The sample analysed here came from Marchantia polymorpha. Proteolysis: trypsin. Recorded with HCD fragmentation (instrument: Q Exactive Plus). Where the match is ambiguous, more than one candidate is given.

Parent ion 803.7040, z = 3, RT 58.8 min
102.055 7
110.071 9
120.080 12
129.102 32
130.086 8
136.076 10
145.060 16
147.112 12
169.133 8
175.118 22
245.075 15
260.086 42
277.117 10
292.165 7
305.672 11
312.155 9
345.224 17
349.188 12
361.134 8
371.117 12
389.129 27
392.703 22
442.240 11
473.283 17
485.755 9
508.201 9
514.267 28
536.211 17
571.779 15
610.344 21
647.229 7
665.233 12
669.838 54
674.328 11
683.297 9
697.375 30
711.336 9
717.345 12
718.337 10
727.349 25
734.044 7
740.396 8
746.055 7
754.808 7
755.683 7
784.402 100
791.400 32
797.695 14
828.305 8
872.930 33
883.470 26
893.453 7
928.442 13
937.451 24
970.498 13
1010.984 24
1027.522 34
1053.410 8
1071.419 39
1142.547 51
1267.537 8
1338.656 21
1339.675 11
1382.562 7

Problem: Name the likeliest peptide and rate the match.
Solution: SGDEFEYKDPVDGSVSSHQGIR (confident)

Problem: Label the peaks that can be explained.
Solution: {"102.06": "imm. E", "110.07": "imm. H", "120.08": "imm. F", "136.08": "imm. Y", "145.06": "b2", "175.12": "y1", "245.08": "int. DE", "260.09": "b3", "277.12": "int. EF", "292.17": "int. YK", "305.67": "y5²⁺", "312.16": "int. DPV", "345.22": "y3", "349.19": "y6²⁺", "361.13": "a4", "371.12": "b4-H2O", "389.13": "b4", "392.70": "y7²⁺", "442.24": "y8²⁺", "473.28": "y4", "485.76": "y9²⁺", "514.27": "y10²⁺", "536.21": "b9²⁺", "571.78": "y11²⁺", "610.34": "y5", "647.23": "b6-H2O", "665.23": "b6", "669.84": "y13²⁺", "697.38": "y6", "718.34": "y14-H2O²⁺", "727.35": "y14²⁺", "754.81": "b14-H2O²⁺", "755.68": "y20³⁺", "784.40": "y7", "791.40": "y15²⁺", "797.70": "precursor-H2O³⁺", "828.31": "b7", "872.93": "y16²⁺", "883.47": "y8", "928.44": "y17-H2O²⁺", "937.45": "y17²⁺", "970.50": "y9", "1010.98": "y18²⁺", "1027.52": "y10", "1053.41": "b9-H2O", "1071.42": "b9", "1142.55": "y11", "1267.54": "b11", "1338.66": "y13", "1382.56": "b12"}